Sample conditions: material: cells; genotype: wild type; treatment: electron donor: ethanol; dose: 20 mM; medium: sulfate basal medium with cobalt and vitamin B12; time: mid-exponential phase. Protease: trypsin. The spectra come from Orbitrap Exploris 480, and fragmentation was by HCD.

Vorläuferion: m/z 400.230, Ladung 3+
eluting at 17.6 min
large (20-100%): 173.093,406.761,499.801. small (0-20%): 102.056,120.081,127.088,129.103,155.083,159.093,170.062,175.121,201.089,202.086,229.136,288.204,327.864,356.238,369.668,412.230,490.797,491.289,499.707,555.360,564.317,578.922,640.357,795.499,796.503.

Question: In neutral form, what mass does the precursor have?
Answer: The value is 1197.668 Da, the product of (m/z − 1.00728) and 3.

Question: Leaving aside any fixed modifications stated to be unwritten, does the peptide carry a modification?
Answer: None to report.

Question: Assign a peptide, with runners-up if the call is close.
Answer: AEWTRPVIAR, 99%

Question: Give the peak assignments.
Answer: 102.056 = immonium E; 159.093 = immonium W; 173.093 = a2; 175.121 = y1; 201.089 = b2; 356.238 = y6²⁺; 406.761 = y7²⁺; 490.797 = y8-H2O²⁺; 491.289 = y8-NH3²⁺; 499.801 = y8²⁺; 555.360 = y5; 564.317 = y9²⁺; 795.499 = y7-NH3

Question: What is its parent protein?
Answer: Phosphoribosylformylglycinamidine synthase subunit PurL (purL, A0A4P6HMW7, Solidesulfovibrio carbinolicus), residues 620 to 629.

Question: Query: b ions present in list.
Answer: b2.

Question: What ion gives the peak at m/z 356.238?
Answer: The annotation at m/z 356.238 is y6²⁺, which stands for the last 6 residues (RPVIAR), charge 2+.

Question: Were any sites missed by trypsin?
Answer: None.